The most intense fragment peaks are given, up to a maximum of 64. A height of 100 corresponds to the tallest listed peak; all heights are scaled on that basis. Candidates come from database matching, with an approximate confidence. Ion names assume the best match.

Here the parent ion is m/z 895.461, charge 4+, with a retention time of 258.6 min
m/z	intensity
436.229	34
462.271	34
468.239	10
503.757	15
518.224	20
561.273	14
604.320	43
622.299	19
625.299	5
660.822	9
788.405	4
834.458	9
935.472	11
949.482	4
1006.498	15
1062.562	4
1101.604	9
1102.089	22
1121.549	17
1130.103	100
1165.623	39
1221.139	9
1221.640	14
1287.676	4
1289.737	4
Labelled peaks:
436.229 → b4
462.271 → y4
468.239 → b9++
503.757 → b10++
518.224 → internal PSFAD
561.273 → b11++
604.320 → b6
622.299 → y5
625.299 → b12++
660.822 → b13++
788.405 → b8
834.458 → y7
935.472 → b9
949.482 → y8
1006.498 → b10
1062.562 → y9
1101.604 → y20++
1121.549 → b11
1130.103 → y21++
1165.623 → y22++
1221.139 → y23-NH3++
1221.640 → y23-NH3++ iso1
1289.737 → y11
Likeliest peptide: GIHQPAPSFADQAGGNDLLETGIKVIDLVC(+57.02)PFAK, 90%
Monoisotopic mass: 3577.8239 Da; Intensity explained: 95%; Backbone bonds with an ion: 15 of 33; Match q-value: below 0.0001; Residues the ladder does not order: G1-Q4, P5-A6, P7-S8, G15-I23, K24-V25, L28-V29, P31-K34

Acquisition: Sample species: Pseudomonas putida KT2440. Conditions of this sample: strain: PaW85 (KT2440 isogenic); material: whole cells; genotype: truA deletion; medium: M9 glucose + casamino acids; time: mid-log phase. Peptides were produced with trypsin as the protease. MS used: LTQ Orbitrap XL.